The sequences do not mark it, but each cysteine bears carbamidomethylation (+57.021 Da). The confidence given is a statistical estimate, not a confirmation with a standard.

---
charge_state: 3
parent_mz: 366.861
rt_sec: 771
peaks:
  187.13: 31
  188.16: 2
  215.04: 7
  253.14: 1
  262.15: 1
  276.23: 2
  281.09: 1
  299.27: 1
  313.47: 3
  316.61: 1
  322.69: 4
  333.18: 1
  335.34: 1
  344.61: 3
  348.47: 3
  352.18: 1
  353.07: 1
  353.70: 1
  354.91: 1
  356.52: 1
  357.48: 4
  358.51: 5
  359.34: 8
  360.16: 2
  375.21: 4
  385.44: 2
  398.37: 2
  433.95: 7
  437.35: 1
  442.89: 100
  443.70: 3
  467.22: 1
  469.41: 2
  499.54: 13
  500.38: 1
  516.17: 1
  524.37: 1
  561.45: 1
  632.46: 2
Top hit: TIDHAWVTR (prob. 99%)
Explained intensity: 68%; Backbone bonds with an ion: 4 of 8; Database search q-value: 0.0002; Protein's organism: Trypanosoma brucei; Observed mass: 1097.561 Da
Assignments:
187.13,a2+
215.04,b2+
276.23,y2+
375.21,y3+
442.89,y7++
499.54,y8++

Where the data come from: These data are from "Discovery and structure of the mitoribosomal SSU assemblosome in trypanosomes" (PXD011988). The sample was obtained from Trypanosoma brucei brucei TREU927. Sample details: strain: TREU927; material: affinity-purified mitoribosomal small subunit assembly intermediate. enzyme=trypsin. The measurements were made on LTQ Orbitrap Elite. Fragment m/z values are accurate only to about 0.5.